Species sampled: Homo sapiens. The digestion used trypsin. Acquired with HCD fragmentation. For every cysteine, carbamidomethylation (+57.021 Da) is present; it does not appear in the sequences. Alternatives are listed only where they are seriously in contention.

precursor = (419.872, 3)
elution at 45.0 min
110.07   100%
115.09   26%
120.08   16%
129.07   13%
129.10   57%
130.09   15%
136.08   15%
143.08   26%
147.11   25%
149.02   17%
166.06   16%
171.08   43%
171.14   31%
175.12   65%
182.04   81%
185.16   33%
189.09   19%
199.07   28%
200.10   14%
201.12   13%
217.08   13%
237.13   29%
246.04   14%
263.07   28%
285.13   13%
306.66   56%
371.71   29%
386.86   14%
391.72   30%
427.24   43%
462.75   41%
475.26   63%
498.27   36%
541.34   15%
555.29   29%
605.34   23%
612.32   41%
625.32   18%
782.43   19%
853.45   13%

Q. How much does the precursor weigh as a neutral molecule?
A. It is 1256.594 Da, since (m/z − 1.00728) × 3 gives that value.

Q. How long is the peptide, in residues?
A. Peptide length = 12 residues.

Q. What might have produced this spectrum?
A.
#1 DM[Oxidation]AAAGLHSNVR (99%)

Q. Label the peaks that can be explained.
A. H immonium 110.07 | int(AA-28) 115.09 | int(AG) 129.07 | int(AA) 143.08 | y_1 175.12 | b_2-64 199.07 | int(AAG) 200.10 | b_2 263.07 | y_5(2+) 306.66 | y_7(2+) 391.72 | y_8(2+) 427.24 | y_9(2+) 462.75 | y_4 475.26 | y_10(2+) 498.27 | y_5 612.32 | y_7 782.43

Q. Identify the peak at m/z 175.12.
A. At m/z 175.12 the ion is y_1, which denotes the last residue (R), charge 1+.